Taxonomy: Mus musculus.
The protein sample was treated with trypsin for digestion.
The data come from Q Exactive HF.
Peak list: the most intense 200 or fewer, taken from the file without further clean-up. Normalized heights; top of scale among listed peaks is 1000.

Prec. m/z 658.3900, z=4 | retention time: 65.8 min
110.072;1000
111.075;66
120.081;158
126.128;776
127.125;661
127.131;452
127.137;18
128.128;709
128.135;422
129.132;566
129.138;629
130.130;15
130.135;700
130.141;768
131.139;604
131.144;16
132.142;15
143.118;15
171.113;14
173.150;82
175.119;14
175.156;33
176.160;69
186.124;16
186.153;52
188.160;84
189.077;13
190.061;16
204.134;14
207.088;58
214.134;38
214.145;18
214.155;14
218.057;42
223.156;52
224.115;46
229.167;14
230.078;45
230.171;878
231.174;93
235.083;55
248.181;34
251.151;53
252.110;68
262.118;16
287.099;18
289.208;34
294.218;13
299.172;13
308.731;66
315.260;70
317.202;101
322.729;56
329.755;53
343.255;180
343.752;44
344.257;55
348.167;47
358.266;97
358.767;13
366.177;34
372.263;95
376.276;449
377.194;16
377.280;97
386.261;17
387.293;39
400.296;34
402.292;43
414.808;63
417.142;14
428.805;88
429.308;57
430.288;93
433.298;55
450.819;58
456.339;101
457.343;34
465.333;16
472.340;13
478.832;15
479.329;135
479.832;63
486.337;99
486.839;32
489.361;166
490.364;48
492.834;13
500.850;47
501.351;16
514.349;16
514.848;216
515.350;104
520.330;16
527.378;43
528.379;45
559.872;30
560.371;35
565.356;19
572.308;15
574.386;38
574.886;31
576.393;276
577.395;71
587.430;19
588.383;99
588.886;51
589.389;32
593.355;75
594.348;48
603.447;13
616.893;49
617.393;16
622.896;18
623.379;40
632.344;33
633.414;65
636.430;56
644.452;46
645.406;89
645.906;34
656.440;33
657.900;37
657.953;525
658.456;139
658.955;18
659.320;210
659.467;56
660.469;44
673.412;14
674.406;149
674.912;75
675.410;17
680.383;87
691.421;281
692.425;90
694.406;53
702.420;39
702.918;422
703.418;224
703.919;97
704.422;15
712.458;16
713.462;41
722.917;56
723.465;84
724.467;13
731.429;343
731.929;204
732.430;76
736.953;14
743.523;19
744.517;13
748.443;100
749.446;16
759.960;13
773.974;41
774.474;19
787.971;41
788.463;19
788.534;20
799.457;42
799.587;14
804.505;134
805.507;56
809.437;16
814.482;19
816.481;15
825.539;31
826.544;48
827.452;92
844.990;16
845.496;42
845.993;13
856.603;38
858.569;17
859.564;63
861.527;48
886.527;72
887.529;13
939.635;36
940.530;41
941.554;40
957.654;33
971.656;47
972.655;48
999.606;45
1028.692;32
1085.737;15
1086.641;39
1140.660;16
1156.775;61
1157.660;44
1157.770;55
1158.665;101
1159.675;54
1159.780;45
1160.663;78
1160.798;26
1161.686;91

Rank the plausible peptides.
(tmt)-K(tmt)VITAFNDDLNHLDSLK(tmt) (0.90)

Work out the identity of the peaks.
110.072: immonium H
111.075: immonium H isotope
120.081: immonium F
126.128: reporter ion
127.125: reporter ion
127.131: reporter ion
127.137: reporter ion
128.128: reporter ion
128.135: reporter ion
129.132: reporter ion
129.138: reporter ion
130.130: reporter ion
130.135: reporter ion
130.141: reporter ion
131.139: reporter ion
131.144: reporter ion
132.142: reporter ion isotope
230.171: cleaved tag
231.174: cleaved tag isotope
294.218: b1 2+
358.266: y1-H2O
366.177: internal HLD
376.276: y1
377.280: y1 isotope
400.296: b3 2+
450.819: b4 2+
486.337: b5 2+
486.839: b5 2+ isotope
489.361: y2
490.364: y2 isotope
559.872: b6 2+
560.371: b6 2+ isotope
576.393: y3
577.395: y3 isotope
587.430: b1
616.893: b7 2+
617.393: b7 2+ isotope
673.412: y4-H2O
674.406: b8 2+
674.912: b8 2+ isotope
675.410: b8 2+ 2nd isotope
691.421: y4
692.425: y4 isotope
722.917: b9-H2O 2+
788.463: b10 2+
799.587: b3
804.505: y5
805.507: y5 isotope

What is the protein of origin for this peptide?
Beta-globin (Hbbt1, A8DUL0), residues 67 to 83.

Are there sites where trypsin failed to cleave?
1 (after K1).

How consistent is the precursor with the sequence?
Against the calculated m/z of 658.3835, the error is +9.9 ppm.